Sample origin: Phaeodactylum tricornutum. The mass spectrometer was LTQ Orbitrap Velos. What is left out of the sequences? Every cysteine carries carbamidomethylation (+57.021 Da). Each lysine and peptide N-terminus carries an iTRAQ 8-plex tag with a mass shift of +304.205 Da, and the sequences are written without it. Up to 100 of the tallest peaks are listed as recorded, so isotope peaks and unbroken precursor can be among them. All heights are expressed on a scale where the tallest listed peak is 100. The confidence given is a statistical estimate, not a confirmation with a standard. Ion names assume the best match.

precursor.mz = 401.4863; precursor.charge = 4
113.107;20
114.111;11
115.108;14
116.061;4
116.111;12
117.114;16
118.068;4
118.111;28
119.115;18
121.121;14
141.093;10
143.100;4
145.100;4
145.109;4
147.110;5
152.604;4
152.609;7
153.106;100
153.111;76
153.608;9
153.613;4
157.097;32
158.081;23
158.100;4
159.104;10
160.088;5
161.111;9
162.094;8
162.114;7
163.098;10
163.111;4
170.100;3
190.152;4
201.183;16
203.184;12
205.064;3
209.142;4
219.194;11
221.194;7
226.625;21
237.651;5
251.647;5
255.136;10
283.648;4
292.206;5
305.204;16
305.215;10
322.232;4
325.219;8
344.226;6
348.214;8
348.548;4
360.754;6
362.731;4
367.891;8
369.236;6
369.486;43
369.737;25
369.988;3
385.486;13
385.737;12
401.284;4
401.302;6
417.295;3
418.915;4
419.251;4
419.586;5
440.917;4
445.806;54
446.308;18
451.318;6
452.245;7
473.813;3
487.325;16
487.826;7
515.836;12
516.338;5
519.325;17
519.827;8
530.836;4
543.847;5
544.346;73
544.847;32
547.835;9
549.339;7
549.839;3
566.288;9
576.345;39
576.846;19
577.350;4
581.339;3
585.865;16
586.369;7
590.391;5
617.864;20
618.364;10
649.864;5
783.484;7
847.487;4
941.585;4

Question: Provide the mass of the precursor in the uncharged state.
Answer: 1601.916 Da, where the mass equals 4 times (m/z − 1.00728).

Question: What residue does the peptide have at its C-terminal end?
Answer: Lysine, written K.

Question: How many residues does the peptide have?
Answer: Length: 9 residues.

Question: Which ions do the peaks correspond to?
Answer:
ion	m/z
reporter	113.107
reporter	114.111
reporter	115.108
reporter	116.111
reporter	117.114
reporter	118.111
reporter	119.115
reporter	121.121
whole tag	305.215
y3++	360.754
precursor-CH4SO++++	385.486
precursor-CH4SO++++ iso1	385.737
y4++	417.295
y5++	445.806
y5++ iso1	446.308
y1	451.318
b1	452.245
y6-CH4SO++	487.325
y6-CH4SO++ iso1	487.826
y7-CH4SO++	515.836
y7-CH4SO++ iso1	516.338
y6++	519.325
y6++ iso1	519.827
y8-CH4SO++	544.346
y8-CH4SO++ iso1	544.847
y7++	547.835
b3	566.288
y8++	576.345
y8++ iso1	576.846
y8++ iso2	577.350
y2-NH3	590.391

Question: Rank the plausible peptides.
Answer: M[Oxidation]GGM[Oxidation]GLIRK (almost certain, 99%)

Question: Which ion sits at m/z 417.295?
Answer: The identity of the m/z 417.295 peak is y4++: the last 4 residues (LIRK), charge 2+.

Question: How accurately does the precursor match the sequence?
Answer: The m/z calculates to 401.4874, so the error is -2.9 ppm.